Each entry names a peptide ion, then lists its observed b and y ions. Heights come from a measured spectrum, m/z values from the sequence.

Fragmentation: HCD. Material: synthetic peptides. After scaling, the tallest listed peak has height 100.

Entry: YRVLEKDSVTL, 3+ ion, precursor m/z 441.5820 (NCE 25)
132.1019 100 y1
233.1496 44 y2
320.1717 10 b2
419.2500 9 y4
452.7480 18 b7^2
496.2640 20 b8^2
532.3242 33 b4
545.7982 44 b9^2
580.3377 3 y10^2
596.3220 37 b10^2
661.3668 46 b5
662.3719 15 y6
789.4617 13 b6
904.4986 15 y8
991.5208 2 b8

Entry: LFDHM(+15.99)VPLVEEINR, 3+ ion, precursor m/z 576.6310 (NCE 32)
175.1190 9 y1
261.1598 2 b2
289.1619 14 y2
330.6441 2 b5^2
380.1783 9 b6^2
402.2459 25 y3
428.7047 28 b7^2
485.2468 13 b8^2
531.2885 44 y4
534.7809 2 b9^2
660.3311 100 y5
856.4022 5 b7
872.4836 11 y7
969.4863 31 b8
1068.5547 4 b9

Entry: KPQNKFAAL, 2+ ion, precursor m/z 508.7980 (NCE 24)
132.1019 9 y1
203.1390 24 y2
226.1550 17 b2
274.1761 5 y3
354.2136 7 b3
372.2136 4 b6^2
407.7321 30 b7^2
421.2445 6 y4
443.2507 100 b8^2
444.7505 51 y8^2
468.2565 6 b4
549.3395 3 y5
596.3515 8 b5
663.3824 4 y6
743.4199 14 b6
791.4410 11 y7
814.4570 22 b7
885.4941 7 b8
888.4938 44 y8

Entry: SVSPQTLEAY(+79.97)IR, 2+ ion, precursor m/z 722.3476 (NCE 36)
175.1190 19 y1
187.1077 30 b2
274.1397 8 b3
288.2030 6 y2
531.2327 15 y3
585.7814 22 y9^2
602.2698 53 y4
629.2974 2 y10^2
731.3124 31 y5
844.3964 55 y6
945.4442 100 y7
1073.5027 4 y8
1170.5554 28 y9
1257.5875 7 y10

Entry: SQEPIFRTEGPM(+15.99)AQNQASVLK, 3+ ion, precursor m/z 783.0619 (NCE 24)
147.1128 3 y1
216.0979 58 b2
260.1969 4 y2
345.1405 35 b3
359.2653 2 y3
446.2973 3 y4
517.3344 2 y5
601.8135 7 y11^2
630.3243 6 y12^2
645.3930 2 y6
695.3270 1 b12^2
730.8456 1 b13^2
745.3694 1 y14^2
759.4359 6 y7
823.4200 6 y15^2
887.4945 4 y8
896.9542 9 y16^2
953.4962 4 y17^2
958.5316 5 y9
1002.0226 100 y18^2
1066.5438 31 y19^2
1088.5371 4 b9
1145.5586 3 b10
1259.6412 1 y12

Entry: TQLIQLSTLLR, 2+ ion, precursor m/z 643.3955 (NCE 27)
175.1190 5 y1
230.1135 100 b2
288.2030 6 y2
343.1976 81 b3
401.2871 4 y3
415.7584 2 y7^2
456.2816 17 b4
472.3004 1 y8^2
502.3347 7 y4
528.8424 3 y9^2
584.3402 8 b5
589.3668 38 y5
592.8717 1 y10^2
697.4243 5 b6
702.4509 39 y6
830.5094 91 y7
943.5935 63 y8
1056.6776 72 y9